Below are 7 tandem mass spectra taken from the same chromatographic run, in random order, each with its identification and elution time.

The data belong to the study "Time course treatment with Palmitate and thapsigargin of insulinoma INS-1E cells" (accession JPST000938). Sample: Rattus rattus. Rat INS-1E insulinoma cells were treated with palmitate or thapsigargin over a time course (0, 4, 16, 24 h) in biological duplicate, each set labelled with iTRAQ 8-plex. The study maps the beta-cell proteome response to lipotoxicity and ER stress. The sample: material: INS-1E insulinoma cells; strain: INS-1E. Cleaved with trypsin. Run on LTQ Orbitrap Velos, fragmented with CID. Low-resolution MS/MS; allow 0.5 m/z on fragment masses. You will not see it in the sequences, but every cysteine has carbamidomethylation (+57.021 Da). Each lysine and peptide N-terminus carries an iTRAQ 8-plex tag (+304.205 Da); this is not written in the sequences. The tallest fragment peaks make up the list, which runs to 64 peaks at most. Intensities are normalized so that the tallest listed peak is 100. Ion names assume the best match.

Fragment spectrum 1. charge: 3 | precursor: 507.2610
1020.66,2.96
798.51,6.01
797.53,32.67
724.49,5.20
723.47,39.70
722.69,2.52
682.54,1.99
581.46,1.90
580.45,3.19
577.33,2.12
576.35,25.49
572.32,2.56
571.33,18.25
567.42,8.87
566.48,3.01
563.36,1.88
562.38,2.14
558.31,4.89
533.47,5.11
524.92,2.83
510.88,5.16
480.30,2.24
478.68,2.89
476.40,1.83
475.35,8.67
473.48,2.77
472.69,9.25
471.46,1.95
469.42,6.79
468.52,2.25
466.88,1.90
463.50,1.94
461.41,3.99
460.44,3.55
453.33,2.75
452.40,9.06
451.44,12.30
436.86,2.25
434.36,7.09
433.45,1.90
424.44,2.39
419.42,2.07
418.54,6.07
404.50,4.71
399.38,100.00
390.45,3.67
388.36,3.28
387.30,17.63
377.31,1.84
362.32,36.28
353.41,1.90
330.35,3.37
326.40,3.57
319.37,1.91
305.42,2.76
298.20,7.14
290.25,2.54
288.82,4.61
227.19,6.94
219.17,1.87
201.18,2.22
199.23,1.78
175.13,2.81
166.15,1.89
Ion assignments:
* 175.13 = y1 +R
* 290.25 = y2 +D
* 387.30 = y3 +P
* 571.33 = y5 +AI
* 797.53 = y7 +PE
* 399.38 = y7^2
* 472.69 = y8^2 +M(ox)
* 434.36 = b1 +E
* 576.35 = b3 +AA
* 723.47 = b4 +M(ox)
* 362.32 = b4^2
* 475.35 = b6^2 +PE
* 1020.66 = b7 +A
* 510.88 = b7^2
* 567.42 = b8^2 +I
* 388.36 = y3+i
* 572.32 = y5+i
* 577.33 = b3+i
* 724.49 = b4+i
* 798.51 = y7+i
Possible identities:
1. EAAM(ox)PEAIPDR [almost certain, 99%]
Recorded at 29.8 min

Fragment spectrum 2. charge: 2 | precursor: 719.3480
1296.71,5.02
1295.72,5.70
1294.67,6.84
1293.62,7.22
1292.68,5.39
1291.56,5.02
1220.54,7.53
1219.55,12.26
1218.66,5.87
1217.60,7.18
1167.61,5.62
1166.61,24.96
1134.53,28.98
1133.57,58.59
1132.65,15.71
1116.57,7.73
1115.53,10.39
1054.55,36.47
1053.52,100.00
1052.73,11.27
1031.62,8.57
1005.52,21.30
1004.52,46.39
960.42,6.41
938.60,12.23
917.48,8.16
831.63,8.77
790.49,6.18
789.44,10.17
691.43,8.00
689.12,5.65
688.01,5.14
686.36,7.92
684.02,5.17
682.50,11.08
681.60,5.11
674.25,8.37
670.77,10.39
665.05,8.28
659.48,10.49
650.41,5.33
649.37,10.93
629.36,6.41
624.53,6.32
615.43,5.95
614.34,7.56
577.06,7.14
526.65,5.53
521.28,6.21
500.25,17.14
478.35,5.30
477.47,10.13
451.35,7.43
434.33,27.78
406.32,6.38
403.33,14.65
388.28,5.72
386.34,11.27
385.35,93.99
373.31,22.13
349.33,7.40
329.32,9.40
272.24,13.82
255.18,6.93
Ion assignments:
* 272.24 = y2 +PR
* 385.35 = y3 +I
* 500.25 = y4 +D
* 629.36 = y5 +E
* 789.44 = y6 +C
* 917.48 = y7 +Q
* 1004.52 = y8 +S
* 434.33 = b1 +E
* 521.28 = b2 +S
* 649.37 = b3 +Q
* 938.60 = b5 +CE
* 1053.52 = b6 +D
* 1166.61 = b7 +I
* 255.18 = y2-17
* 406.32 = a1
* 386.34 = y3+i
* 650.41 = b3+i
* 790.49 = y6+i
* 1005.52 = y8+i
* 1054.55 = b6+i
* 1167.61 = b7+i
Possible identities:
1. ESQCEDIPR [almost certain, 99%]
Recorded at 23.9 min

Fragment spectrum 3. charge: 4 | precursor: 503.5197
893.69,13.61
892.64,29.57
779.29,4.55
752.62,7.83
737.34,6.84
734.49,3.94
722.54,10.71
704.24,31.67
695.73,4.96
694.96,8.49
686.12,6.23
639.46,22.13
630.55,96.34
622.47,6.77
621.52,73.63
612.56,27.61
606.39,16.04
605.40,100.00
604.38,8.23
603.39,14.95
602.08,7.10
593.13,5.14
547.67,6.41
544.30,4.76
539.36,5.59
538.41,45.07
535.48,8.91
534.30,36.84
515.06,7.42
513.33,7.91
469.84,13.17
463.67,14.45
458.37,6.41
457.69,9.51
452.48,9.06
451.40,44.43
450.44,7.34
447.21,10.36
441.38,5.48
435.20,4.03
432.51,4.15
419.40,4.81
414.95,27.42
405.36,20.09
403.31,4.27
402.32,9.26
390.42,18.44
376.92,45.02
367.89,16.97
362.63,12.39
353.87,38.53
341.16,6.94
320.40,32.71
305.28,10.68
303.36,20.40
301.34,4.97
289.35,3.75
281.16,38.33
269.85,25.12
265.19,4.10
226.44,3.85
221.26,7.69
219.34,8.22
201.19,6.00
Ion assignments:
* 451.40 = y1 +K
* 538.41 = y2 +S
* 269.85 = y2^2
* 639.46 = y3 +T
* 320.40 = y3^2
* 752.62 = y4 +L
* 450.44 = y5^2 +F
* 544.30 = y7^2 +TS
* 602.08 = y8^2 +D
* 704.24 = y10^2 +FG
* 419.40 = b2 +GG
* 534.30 = b3 +D
* 605.40 = b4 +A
* 303.36 = b4^2
* 513.33 = b8^2
* 694.96 = y10-18^2
* 376.92 = y4^2 or b5^2
* 621.52 = b10-18^2 or y9-18^2
* 630.55 = y9^2 or b10^2
* 452.48 = y1+i
* 535.48 = b3+i
* 539.36 = y2+i
* 606.39 = b4+i
Possible identities:
1. GGDAFGDTSFLTSK [almost certain, 99%]
Recorded at 49.2 min

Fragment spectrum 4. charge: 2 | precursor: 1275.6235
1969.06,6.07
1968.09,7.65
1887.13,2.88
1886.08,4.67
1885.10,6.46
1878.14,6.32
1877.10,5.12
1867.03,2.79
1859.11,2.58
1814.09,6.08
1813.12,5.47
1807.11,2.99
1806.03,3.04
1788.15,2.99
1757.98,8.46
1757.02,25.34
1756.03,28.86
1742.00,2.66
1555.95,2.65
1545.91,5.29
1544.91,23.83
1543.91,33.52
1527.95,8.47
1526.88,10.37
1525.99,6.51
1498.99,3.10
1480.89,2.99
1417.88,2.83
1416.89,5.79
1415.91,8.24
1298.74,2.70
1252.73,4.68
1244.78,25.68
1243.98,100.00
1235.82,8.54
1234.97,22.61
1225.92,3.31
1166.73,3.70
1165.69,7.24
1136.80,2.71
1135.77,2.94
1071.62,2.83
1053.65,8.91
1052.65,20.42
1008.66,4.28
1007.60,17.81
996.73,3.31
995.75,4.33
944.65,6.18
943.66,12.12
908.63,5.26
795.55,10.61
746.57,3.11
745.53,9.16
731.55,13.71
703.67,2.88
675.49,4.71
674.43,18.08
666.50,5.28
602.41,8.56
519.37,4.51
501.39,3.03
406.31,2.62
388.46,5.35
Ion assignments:
* 674.43 = y6
* 745.53 = y7 +A
* 908.63 = y8 +Y
* 995.75 = y9 +S
* 1052.65 = y10 +G
* 1165.69 = y11 +L
* 1252.73 = y12 +S
* 1415.91 = y13 +Y
* 1543.91 = y14 +Q
* 1756.03 = y16 +PD
* 1885.10 = y17 +E
* 406.31 = b1 +T
* 519.37 = b2 +L
* 666.50 = b3 +M(ox)
* 795.55 = b4 +E
* 1007.60 = b6 +PD
* 1135.77 = b7 +Q
* 1298.74 = b8 +Y
* 1498.99 = b10 +SL
* 1555.95 = b11 +G
* 1806.03 = b13 +SY
* 1877.10 = b14 +A
* 1525.99 = y14-18
* 1526.88 = y14-17
* 1867.03 = y17-18
* 501.39 = b2-18
* 1480.89 = b10-18
* 1859.11 = b14-18
* 675.49 = y6+i
* 746.57 = y7+i
* 996.73 = y9+i
* 1008.66 = b6+i
* 1053.65 = y10+i
* 1166.73 = y11+i
* 1416.89 = y13+i
* 1527.95 = y14-17+i
* 1544.91 = y14+i
* 1757.02 = y16+i
* 1807.11 = b13+i
* 1878.14 = b14+i
* 1886.08 = y17+i
Possible identities:
1. TLM(ox)EPDQYSLGSYAPVSESR [almost certain, 99%]
Recorded at 48.3 min

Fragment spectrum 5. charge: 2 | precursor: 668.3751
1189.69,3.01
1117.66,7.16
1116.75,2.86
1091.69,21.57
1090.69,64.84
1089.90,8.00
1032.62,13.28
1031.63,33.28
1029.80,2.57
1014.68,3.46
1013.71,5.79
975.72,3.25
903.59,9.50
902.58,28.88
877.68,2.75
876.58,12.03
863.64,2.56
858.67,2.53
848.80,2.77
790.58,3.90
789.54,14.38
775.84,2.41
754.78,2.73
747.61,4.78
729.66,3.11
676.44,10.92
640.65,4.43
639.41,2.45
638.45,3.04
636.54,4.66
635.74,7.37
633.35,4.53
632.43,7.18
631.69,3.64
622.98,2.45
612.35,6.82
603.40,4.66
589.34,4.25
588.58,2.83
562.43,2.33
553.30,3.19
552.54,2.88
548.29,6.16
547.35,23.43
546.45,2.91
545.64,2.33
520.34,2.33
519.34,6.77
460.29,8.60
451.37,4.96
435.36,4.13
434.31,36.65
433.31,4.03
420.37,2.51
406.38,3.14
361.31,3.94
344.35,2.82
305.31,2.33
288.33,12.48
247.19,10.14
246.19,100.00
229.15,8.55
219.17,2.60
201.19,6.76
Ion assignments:
* 246.19 = y2 +AR
* 361.31 = y3 +D
* 460.29 = y4 +V
* 589.34 = y5 +E
* 676.44 = y6 +S
* 789.54 = y7 +L
* 902.58 = y8 +L
* 434.31 = b1 +E
* 547.35 = b2 +L
* 747.61 = b4 +LS
* 876.58 = b5 +E
* 975.72 = b6 +V
* 1090.69 = b7 +D
* 229.15 = y2-17
* 406.38 = a1
* 519.34 = a2
* 632.43 = a3
* 435.36 = b1+i
* 548.29 = b2+i
* 790.58 = y7+i
* 877.68 = b5+i
* 903.59 = y8+i
* 1091.69 = b7+i
Possible identities:
1. ELLSEVDAR [almost certain, 99%]
Recorded at 44.9 min

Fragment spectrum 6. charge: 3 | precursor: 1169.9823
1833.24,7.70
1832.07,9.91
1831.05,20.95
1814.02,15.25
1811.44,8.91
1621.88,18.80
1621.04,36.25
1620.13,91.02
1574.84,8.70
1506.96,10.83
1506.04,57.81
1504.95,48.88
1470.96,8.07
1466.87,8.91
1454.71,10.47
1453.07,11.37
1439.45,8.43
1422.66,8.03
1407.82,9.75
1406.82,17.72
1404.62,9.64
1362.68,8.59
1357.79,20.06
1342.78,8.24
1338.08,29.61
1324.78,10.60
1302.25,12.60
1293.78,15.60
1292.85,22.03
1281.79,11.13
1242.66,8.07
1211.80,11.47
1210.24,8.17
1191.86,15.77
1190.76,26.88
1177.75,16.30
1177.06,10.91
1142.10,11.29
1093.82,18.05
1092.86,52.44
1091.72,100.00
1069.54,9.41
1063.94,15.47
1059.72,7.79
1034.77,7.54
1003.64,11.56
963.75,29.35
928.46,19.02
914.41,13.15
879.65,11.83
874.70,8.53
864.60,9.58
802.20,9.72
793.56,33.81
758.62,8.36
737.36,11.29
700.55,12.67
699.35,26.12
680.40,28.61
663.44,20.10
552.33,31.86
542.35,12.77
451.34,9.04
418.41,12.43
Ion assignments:
* 451.34 = y1 +K
* 552.33 = y2 +T
* 680.40 = y3 +Q
* 793.56 = y4 +I
* 963.75 = y6 +GI
* 1034.77 = y7 +A
* 1091.72 = y8 +G
* 1190.76 = y9 +V
* 1338.08 = y10 +F
* 418.41 = b1 +L
* 879.65 = b6
* 1504.95 = b12
* 1620.13 = b13 +D
* 1831.05 = b15 +PN
* 663.44 = y3-17
* 1292.85 = b23-18^2
* 1092.86 = y8+i
* 1191.86 = y9+i
* 1621.04 = b13+i
* 1832.07 = b15+i
Possible identities:
1. LLGFGSALLDNVDPNPENFVGAGIIQTK [almost certain, 99%]
Recorded at 71.2 min

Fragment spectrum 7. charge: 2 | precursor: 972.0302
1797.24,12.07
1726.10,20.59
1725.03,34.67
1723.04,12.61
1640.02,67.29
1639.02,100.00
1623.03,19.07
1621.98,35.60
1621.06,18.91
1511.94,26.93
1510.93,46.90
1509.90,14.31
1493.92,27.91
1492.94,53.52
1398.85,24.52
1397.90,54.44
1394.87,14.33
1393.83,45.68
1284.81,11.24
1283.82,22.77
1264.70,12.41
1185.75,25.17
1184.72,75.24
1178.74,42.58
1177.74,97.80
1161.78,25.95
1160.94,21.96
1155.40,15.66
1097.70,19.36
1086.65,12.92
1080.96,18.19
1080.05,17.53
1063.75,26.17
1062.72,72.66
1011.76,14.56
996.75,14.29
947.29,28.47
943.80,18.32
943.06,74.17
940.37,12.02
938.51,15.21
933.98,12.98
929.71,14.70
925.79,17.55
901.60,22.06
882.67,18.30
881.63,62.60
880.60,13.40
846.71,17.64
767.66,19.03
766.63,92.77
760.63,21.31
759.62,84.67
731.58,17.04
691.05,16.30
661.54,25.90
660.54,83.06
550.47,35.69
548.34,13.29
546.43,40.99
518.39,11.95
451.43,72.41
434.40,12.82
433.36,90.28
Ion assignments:
* 451.43 = y1 +K
* 550.47 = y2 +V
* 766.63 = y4 +SE
* 881.63 = y5 +D
* 996.75 = y6 +D
* 1097.70 = y7 +T
* 1184.72 = y8 +S
* 1283.82 = y9 +V
* 1397.90 = y10 +N
* 1510.93 = y11 +I
* 433.36 = b1 +Q
* 546.43 = b2 +I
* 660.54 = b3 +N
* 759.62 = b4 +V
* 846.71 = b5 +S
* 1062.72 = b7 +TD
* 1177.74 = b8 +D
* 1264.70 = b9 +S
* 1393.83 = b10 +E
* 1492.94 = b11 +V
* 929.71 = b6-18
* 518.39 = a2
* 731.58 = a4
* 760.63 = b4+i
* 767.66 = y4+i
* 882.67 = y5+i
* 1063.75 = b7+i
* 1178.74 = b8+i
* 1185.75 = y8+i
* 1284.81 = y9+i
* 1394.87 = b10+i
* 1398.85 = y10+i
* 1511.94 = y11+i
Possible identities:
1. QINVSTDDSEVK [almost certain, 99%]
Recorded at 35.9 min